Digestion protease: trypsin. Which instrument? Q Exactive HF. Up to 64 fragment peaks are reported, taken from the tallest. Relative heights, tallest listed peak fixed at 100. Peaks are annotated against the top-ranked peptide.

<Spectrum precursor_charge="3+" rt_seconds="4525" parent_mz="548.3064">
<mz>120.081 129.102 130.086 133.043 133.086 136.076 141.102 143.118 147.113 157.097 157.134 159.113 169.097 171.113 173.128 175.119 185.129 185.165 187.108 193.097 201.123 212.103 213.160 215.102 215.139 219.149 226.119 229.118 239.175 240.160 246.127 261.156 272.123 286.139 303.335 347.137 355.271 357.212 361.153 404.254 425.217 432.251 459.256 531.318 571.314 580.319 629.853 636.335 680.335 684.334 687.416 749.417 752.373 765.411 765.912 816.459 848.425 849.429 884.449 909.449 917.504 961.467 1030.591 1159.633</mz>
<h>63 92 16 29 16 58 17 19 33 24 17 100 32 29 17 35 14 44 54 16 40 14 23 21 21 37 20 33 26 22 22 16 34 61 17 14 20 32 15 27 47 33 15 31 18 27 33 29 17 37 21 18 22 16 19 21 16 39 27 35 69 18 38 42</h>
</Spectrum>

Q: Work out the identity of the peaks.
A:
| m/z | ion |
|---|---|
| 147.113 | y1 +K |
| 687.416 | y6 |
| 816.459 | y7 +E |
| 917.504 | y8 +T |
| 459.256 | y8++ |
| 1030.591 | y9 +I |
| 1159.633 | y10 +E |
| 580.319 | y10++ |
| 629.853 | y11++ +V |
| 765.411 | y14++ +GDV |
| 171.113 | b2 +LG |
| 286.139 | b3 +D |
| 129.102 | y1-H2O |
| 130.086 | y1-NH3 |
| 571.314 | y10-H2O++ |
| 143.118 | a2 |
| 272.123 | internal-GDV |
| 765.912 | y14++ isotope |

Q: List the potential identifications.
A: LGDVVEITESRPLSK (confidence 99%)